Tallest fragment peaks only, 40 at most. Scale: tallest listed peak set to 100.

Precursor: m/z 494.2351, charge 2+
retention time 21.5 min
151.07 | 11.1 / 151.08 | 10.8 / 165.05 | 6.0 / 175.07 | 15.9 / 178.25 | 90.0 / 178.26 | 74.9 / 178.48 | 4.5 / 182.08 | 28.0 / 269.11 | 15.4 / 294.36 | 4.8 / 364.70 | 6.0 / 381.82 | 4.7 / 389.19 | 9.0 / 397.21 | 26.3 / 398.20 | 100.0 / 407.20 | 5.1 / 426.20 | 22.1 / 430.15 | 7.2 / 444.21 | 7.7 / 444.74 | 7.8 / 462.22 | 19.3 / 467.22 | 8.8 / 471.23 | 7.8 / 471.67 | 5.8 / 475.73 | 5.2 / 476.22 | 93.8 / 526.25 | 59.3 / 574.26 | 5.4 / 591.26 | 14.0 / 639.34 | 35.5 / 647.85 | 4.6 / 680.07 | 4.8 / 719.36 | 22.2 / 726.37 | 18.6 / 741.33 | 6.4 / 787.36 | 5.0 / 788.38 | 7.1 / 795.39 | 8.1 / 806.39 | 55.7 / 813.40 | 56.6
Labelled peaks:
  182.08 y1 +Y
  269.11 y2 +S
  397.21 y3 +K
  526.25 y4 +E
  639.34 y5 +L
  726.37 y6 +S
  813.40 y7 +S
  407.20 y7(2+)
  175.07 b2 +SS
  462.22 b5 +SSL
  591.26 b6 +E
  719.36 b7 +K
  806.39 b8 +S
  795.39 y7-H2O
  398.20 y7-H2O(2+)
  444.21 b5-H2O
  788.38 b8-H2O
Possible sequences:
  SSSSLEKSY 99%
PTMs: none
Monoisotopic mass: 986.4557 Da
Error: -0.0 ppm
Explained intensity: 55%
Bonds covered: 7 of 8
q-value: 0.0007
Observed mass: 986.456 Da
Stretches of unproven order: none

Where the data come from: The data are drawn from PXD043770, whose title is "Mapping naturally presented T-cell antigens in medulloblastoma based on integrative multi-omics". Sample from Homo sapiens. Prep note: protease digestion skipped. Precursors were fragmented using CID; instrument: Orbitrap Fusion Lumos.